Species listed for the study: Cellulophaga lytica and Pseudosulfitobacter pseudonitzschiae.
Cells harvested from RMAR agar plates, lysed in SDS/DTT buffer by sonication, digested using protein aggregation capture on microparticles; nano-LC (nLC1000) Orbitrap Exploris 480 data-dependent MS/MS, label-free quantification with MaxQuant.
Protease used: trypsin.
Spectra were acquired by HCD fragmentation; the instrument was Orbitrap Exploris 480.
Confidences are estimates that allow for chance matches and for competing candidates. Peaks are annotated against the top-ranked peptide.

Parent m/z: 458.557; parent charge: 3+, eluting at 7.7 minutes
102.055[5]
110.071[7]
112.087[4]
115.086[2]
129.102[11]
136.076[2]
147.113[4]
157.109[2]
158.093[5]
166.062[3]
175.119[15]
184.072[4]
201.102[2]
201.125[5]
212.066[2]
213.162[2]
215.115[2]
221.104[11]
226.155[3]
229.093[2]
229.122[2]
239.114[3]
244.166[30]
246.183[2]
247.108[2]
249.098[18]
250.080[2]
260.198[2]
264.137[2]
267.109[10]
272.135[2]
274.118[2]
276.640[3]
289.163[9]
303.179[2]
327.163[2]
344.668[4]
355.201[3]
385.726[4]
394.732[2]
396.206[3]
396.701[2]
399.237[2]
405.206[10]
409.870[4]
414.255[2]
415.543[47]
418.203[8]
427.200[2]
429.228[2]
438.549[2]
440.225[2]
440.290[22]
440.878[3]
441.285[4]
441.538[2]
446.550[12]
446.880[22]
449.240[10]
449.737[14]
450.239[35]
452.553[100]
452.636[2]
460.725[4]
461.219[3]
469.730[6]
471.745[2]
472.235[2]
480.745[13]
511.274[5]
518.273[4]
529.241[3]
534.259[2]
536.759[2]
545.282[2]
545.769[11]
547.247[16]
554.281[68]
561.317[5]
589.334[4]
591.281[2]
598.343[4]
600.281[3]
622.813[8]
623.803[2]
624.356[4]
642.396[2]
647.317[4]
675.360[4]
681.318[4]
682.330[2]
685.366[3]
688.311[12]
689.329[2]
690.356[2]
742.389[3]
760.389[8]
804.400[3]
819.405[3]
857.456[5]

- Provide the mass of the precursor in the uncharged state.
  1372.649 Da, from (m/z − 1.00728) × 3.

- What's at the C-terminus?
  R, arginine.

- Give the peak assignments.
  175.12 y_1+ +R
289.16 y_2+ +N
418.20 y_3+ +E
547.25 y_4+ +E
480.75 y_7++ +REK
554.28 y_8++ +F
622.81 y_9++ +H
415.54 y_9+++
267.11 b_2+ +EH
600.28 b_9++
157.11 y_1-H2O+
158.09 y_1-NH3+
272.14 y_2-NH3+
529.24 y_4-H2O+
471.75 y_7-H2O++
472.24 y_7-NH3++
545.28 y_8-H2O++
545.77 y_8-NH3++
249.10 b_2-H2O+
276.64 b_4-H2O++
681.32 b_5-H2O+
405.21 b_6-H2O++
469.73 b_7-H2O++
534.26 b_8-H2O++
591.28 b_9-H2O++
102.06 a_1+
239.11 a_2+
452.55 p-H2O+++
561.32 int(FREK)
110.07 imm(H)
112.09 imm(R-NH3)

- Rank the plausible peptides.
  EHFREKEENR
P(correct): 99%
Also possible: none in contention